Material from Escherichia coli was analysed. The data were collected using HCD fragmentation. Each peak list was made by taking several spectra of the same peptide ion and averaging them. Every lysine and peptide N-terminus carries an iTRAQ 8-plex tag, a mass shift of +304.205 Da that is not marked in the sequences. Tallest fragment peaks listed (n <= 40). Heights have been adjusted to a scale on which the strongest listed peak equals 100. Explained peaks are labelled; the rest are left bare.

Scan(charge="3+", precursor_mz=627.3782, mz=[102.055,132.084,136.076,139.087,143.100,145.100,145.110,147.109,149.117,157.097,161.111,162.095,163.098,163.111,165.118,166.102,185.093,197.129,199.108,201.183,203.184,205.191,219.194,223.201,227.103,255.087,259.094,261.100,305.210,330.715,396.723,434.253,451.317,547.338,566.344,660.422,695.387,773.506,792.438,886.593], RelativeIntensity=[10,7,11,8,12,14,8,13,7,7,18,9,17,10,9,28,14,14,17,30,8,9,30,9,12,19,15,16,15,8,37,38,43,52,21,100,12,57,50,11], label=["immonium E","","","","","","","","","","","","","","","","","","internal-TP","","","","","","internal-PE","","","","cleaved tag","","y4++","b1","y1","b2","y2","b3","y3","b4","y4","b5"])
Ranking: {"EILIITTPEDK": 0.99}
PTMs: only the fixed ones
Molecular formula: C71[13C]14H146N18[15N]2O26
Calculated monoisotopic mass: 1879.1128 Da
Explained intensity: 58%
Organism: Escherichia coli
Order not fixed by the main ion series: none